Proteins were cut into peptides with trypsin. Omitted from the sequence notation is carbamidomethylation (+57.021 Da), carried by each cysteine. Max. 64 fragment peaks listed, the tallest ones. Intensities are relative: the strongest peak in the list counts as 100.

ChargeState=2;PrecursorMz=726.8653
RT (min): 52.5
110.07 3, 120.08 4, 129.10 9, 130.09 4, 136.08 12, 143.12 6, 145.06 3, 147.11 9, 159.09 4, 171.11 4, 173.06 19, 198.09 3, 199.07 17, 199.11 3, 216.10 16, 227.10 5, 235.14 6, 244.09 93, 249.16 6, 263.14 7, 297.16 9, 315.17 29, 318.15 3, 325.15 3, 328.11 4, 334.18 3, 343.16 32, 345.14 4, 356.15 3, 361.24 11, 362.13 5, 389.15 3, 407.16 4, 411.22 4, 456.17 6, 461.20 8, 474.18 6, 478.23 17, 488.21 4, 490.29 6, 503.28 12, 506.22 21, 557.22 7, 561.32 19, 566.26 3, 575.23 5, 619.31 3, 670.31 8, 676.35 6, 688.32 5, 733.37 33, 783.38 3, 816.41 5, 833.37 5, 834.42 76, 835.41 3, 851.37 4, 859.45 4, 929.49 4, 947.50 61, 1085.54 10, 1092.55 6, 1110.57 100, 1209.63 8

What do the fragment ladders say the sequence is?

Precursor m/z 726.8653, charge 2+, neutral mass 1451.716 Da.

y series, C-terminal residue first, counted from water plus a proton (19.018):
y1 147.11: +128.09 = K
y3 361.24: +214.13 = a gap that may be L/I + T (this step gives no order)
y4 490.29: +129.05 = E
y5 561.32: +71.03 = A
y6 676.35: +115.03 = D
y7 733.37: +57.02 = G
y8 834.42: +101.05 = T
y9 947.50: +113.08 = L/I
y10 1110.57: +163.07 = Y
y11 1209.63: +99.06 = V
Interval from the last y ion to the full peptide (MH+): 243.09 = a gap that may be D + Q, or E + N, or G + W (this step gives no order)

Start at 1.007 (a proton) and follow the b series from the N-terminus:
b2 173.06: +172.05 = a gap that may be D + G (this step gives no order)
b3 244.09: +71.03 = A
b4 343.16: +99.07 = V
b5 506.22: +163.06 = Y
b6 619.31: +113.09 = L/I

Sequence with mass gaps: [172.05 Da]AVYLTGDAE[214.13 Da]K. Read L as L or I.

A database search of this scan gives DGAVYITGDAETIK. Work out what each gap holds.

Gap 172.05 -> DG (172.048)
Gap 214.13 -> TI (214.132)
The whole peptide comes to 1451.714 Da, against 1451.716 measured.

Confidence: 99%
Marked peaks: 147.11 [y1+]; 361.24 [y3+]; 490.29 [y4+]; 561.32 [y5+]; 676.35 [y6+]; 733.37 [y7+]; 834.42 [y8+]; 947.50 [y9+]; 1110.57 [y10+]; 1209.63 [y11+]; 173.06 [b2+]; 244.09 [b3+]; 343.16 [b4+]; 506.22 [b5+]; 619.31 [b6+]; 129.10 [y1-H2O+]; 130.09 [y1-NH3+]; 816.41 [y8-H2O+]; 929.49 [y9-H2O+]; 1092.55 [y10-H2O+]; 325.15 [b4-H2O+]; 488.21 [b5-H2O+]; 145.06 [a2+]; 216.10 [a3+]; 315.17 [a4+]; 478.23 [a5+]; 143.12 [int AV-CO]; 171.11 [int AV]; 235.14 [int VY-CO]; 263.14 [int VY]; 334.18 [int AVY]; 345.14 [int TGDA]; 136.08 [Imm-Y]
Likely interfering peptide: M[+15.9949]GITFPDDQAPEEVQPTSAK (3+, m/z 726.34): 318.15 [b3+]; 503.28 [y5+]; 566.26 [b5+]; 859.45 [y8+]; 1085.54 [y10+]